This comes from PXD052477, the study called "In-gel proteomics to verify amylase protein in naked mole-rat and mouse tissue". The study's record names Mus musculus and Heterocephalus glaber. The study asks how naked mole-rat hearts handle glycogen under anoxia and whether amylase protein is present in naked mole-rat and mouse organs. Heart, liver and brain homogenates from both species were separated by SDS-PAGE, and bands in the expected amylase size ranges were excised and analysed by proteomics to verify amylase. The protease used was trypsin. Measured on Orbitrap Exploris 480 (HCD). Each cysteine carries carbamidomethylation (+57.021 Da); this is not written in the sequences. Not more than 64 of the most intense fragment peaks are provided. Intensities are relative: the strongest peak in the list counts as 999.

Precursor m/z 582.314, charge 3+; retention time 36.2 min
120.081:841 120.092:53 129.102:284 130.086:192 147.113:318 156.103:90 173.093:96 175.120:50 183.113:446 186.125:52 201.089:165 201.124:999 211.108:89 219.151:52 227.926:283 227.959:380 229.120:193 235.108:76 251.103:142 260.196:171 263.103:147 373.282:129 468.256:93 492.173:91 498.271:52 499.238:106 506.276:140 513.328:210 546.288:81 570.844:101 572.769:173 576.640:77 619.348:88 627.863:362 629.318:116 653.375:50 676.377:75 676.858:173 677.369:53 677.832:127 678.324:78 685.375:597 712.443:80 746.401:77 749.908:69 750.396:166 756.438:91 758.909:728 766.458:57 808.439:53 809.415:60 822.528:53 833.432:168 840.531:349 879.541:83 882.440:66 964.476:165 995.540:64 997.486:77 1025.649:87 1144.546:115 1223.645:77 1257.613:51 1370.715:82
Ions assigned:
147.113	y1 +K
260.196	y2 +L
373.282	y3 +I
840.531	y7
1025.649	y9 +GK
513.328	y9++
570.844	y10++ +D
627.863	y11++ +N
685.375	y12++ +D
758.909	y13++ +F
506.276	y13+++
808.439	y14++ +V
229.120	b2 +EV
1257.613	b11
629.318	b11++
129.102	y1-H2O
130.086	y1-NH3
822.528	y7-H2O
619.348	y11-NH3++
676.377	y12-H2O++
676.858	y12-NH3++
749.908	y13-H2O++
750.396	y13-NH3++
211.108	b2-H2O
677.832	b12-H2O++
678.324	b12-NH3++
201.124	a2
576.640	p-NH3+++
186.125	internal GK
235.108	internal FD-CO
263.103	internal FD
468.256	internal PRVD
492.173	internal FDND
120.081	imm F
Assignment: EVFDNDGKPRVDILK
Posterior probability: 0.99
Also possible: none found
Modified residues: none
Calculated mass: 1743.9155 Da
Intensity explained: 68%
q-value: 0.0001
Neutral mass: 1743.920 Da
Residues the ladder does not order: G7-K8, P9-V11